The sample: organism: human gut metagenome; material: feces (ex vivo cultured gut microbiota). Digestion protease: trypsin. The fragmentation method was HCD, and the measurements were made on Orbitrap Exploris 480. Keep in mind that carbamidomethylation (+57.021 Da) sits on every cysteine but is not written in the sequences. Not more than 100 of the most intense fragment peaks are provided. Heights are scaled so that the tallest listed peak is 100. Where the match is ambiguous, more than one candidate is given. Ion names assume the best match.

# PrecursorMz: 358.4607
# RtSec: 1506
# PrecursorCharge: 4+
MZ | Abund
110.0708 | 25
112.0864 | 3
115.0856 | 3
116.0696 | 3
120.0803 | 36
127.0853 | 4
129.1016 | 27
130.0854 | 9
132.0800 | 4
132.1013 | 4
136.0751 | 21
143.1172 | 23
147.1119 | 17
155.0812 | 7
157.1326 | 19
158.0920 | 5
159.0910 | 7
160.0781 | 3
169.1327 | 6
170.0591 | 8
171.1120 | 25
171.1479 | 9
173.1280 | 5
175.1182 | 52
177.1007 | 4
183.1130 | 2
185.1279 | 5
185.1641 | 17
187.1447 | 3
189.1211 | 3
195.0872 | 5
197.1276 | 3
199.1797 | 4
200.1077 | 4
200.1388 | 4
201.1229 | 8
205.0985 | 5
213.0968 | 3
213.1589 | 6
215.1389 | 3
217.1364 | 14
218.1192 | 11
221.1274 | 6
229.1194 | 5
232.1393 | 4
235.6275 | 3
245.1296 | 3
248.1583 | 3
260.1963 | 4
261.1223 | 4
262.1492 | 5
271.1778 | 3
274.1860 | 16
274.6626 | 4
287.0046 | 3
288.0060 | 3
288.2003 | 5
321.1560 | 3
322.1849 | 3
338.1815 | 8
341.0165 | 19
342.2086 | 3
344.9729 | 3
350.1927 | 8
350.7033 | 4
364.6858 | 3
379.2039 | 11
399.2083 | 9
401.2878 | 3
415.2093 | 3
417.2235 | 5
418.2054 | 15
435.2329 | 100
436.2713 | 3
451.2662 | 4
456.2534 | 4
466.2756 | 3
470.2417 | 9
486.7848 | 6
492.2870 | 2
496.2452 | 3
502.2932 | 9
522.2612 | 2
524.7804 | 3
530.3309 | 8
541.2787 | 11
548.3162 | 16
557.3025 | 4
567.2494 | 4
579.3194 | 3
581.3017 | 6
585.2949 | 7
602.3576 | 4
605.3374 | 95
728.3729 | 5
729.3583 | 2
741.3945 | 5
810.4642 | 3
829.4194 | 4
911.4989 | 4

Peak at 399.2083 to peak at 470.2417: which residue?
gap=71.0334; residue=alanine (A); residue mass=71.0371

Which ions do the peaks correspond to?
y1 = 175.1182; y2 = 262.1492; y3 = 399.2083; y3 2+ = 200.1077; y4 = 470.2417; y4 2+ = 235.6275; y5 = 541.2787; y7 = 741.3945; y9 = 911.4989; y9 2+ = 456.2534; y10 2+ = 524.7804; y10 3+ = 350.1927; y1-NH3 = 158.0920; a2 = 171.1479; imm(H) = 110.0708; imm(R-NH3) = 112.0864

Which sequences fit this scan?
VVAIHGISIAAHSR
Certainty: very strong

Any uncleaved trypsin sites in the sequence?
No, none.

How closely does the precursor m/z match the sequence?
The theoretical value, m/z 358.4611, yields a relative error of -1.2 ppm.